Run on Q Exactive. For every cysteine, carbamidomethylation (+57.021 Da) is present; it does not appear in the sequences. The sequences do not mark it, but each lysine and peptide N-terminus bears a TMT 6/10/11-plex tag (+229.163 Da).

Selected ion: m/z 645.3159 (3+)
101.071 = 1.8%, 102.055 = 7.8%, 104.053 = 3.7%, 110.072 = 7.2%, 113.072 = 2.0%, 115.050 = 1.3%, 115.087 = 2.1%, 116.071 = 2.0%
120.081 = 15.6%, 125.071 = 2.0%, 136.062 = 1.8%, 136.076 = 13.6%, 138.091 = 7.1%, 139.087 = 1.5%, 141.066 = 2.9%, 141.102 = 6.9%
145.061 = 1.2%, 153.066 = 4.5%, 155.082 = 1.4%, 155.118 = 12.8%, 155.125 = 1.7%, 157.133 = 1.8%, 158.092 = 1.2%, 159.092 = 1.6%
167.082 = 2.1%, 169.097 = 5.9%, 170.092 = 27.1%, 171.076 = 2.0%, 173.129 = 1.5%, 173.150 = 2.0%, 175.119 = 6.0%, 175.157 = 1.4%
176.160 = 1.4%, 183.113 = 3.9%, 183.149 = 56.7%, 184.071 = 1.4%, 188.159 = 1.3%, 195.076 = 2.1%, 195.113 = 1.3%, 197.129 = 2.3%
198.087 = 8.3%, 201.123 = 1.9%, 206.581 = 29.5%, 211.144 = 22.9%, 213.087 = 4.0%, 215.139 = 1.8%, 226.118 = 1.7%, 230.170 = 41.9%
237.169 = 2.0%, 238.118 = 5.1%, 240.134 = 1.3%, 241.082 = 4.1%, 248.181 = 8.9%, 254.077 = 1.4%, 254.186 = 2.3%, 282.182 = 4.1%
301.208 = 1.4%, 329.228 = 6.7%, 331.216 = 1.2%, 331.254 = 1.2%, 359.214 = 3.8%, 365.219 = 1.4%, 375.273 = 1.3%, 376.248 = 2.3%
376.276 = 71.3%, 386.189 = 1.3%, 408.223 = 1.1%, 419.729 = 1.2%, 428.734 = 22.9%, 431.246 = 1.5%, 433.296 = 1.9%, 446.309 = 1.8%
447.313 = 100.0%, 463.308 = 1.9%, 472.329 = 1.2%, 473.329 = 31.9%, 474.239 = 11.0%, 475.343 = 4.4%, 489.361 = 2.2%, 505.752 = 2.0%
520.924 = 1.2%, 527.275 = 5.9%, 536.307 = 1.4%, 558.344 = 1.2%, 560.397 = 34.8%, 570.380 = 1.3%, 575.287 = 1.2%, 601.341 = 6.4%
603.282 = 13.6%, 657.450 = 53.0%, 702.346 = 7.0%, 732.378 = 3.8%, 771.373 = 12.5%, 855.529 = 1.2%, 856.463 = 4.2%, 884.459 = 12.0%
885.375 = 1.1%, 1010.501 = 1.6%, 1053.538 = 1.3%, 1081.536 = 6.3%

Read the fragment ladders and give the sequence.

Precursor: m/z 645.3159; charge: 3+; neutral mass: 1932.926 Da.

The y series is read from the C-terminus and starts from water plus a proton (19.018):
y1 376.276: +357.258 = K(+229.16)
y2 447.313: +71.037 = A
y3 560.397: +113.084 = L/I
y4 657.450: +97.053 = P
Delta (MH+ - last y): 1276.48 = a gap, left open

b ladder from the N-terminus, baseline proton = 1.007:
b1 359.214: +358.207 = E with the terminal +229.16
b2 474.239: +115.025 = D
b3 603.282: +129.043 = E
b4 702.346: +99.064 = V

Between the cleavages of b 702.346 and y 657.450, by the precursor mass: 575.14 = a gap, left open

Partial sequence: EDEV[575.14]PLAK. Any L could be I.

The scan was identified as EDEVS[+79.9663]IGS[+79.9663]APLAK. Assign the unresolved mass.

The gap of 575.14 is S[+79.9663]IGS[+79.9663]A, calculated 575.139.
Calculated mass 1932.925 Da; observed 1932.926 Da.

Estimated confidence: secure
Labelled peaks: 102.055 imm E; 141.102 int. AP-CO; 169.097 int. AP; 183.149 int. PL-CO; 211.144 int. PL; 230.170 intact tag; 282.182 int. APL; 329.228 y4 2+; 331.216 a1; 359.214 b1; 376.276 y1; 447.313 y2; 474.239 b2; 560.397 y3; 575.287 a3; 603.282 b3; 657.450 y4; 702.346 b4; 771.373 b5-H3PO4; 884.459 b6-H3PO4